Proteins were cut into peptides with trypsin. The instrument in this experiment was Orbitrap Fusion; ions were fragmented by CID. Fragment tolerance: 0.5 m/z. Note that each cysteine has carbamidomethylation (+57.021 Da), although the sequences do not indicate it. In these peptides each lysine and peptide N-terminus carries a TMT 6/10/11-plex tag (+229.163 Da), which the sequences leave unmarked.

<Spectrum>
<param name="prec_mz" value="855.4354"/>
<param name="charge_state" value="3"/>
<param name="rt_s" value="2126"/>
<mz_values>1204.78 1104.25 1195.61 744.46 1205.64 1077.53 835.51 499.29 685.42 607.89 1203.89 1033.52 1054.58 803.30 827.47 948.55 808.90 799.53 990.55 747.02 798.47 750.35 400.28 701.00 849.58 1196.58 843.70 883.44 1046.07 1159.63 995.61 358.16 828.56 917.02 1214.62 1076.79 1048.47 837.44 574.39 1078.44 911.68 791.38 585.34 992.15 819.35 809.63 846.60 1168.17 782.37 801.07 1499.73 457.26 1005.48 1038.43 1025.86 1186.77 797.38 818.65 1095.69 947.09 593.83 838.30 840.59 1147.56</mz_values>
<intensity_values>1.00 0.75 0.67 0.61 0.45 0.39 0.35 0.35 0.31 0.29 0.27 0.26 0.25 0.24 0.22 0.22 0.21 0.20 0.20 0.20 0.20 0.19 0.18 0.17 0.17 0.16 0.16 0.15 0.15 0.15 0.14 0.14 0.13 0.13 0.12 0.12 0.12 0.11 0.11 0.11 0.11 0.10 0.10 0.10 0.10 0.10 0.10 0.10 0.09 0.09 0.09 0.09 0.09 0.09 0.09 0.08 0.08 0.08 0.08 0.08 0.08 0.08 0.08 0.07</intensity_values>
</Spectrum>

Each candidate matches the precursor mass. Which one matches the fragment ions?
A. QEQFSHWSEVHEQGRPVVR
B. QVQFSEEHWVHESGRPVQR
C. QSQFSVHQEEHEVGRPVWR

The answer is QVQFSEEHWVHESGRPVQR, option B.

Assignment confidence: confident
Annotated peaks: {"1104.25": "y18++", "1195.61": "b18++", "744.46": "y12++", "1077.53": "b7", "499.29": "y4", "607.89": "b8++", "1033.52": "b15++", "1054.58": "y17++", "948.55": "b6", "808.90": "y13++", "799.53": "y7", "990.55": "y16++", "750.35": "b10++", "400.28": "y7++", "701.00": "b9++", "849.58": "precursor-H2O+++", "883.44": "b12++", "358.16": "b1", "917.02": "y15++", "1214.62": "b8", "1078.44": "b7 13C", "585.34": "b3", "819.35": "b5 or b11++", "782.37": "y7-NH3", "1499.73": "b10", "457.26": "b2", "1147.56": "y10-NH3"}